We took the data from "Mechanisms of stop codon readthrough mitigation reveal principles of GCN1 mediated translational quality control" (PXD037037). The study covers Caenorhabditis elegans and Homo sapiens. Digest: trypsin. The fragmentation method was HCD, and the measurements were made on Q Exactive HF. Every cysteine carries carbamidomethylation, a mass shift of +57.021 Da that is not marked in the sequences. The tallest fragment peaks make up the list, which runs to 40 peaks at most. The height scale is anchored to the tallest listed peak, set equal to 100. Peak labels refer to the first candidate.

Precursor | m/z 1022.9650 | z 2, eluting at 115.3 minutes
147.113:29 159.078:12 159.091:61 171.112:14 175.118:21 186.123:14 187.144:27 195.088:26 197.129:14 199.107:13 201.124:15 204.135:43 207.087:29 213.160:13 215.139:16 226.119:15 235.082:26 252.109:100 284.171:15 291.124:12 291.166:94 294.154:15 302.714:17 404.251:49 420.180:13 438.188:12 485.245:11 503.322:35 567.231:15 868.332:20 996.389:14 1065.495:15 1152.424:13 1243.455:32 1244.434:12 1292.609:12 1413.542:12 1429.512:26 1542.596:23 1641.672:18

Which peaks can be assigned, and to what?
y1: 147.113
y2: 204.135
y3: 291.166
y4: 404.251
y5: 503.322
y11: 1292.609
b2: 252.109
b3: 438.188
b4: 567.231
b7: 868.332
b8: 996.389
b10: 1243.455
b11: 1429.512
b12: 1542.596
b13: 1641.672
y2-H2O: 186.123
b2-NH3: 235.082
b3-H2O: 420.180
int(IS): 201.124
int(IV): 213.160
W immonium: 159.091

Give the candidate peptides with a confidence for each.
HNWEDADQSCWIVISGK (very high, 99%)

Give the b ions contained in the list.
b2, b3, b4, b7, b8, b10, b11, b12 and b13.

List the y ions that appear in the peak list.
y1, y2, y3, y4, y5 and y11.

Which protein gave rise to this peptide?
Cytochrome b5 heme-binding domain-containing protein (cytb-5.2, O01816, Caenorhabditis elegans), residues 15 to 31.

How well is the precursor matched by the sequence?
Using the theoretical m/z of 1022.9627, one obtains an error of +2.2 ppm.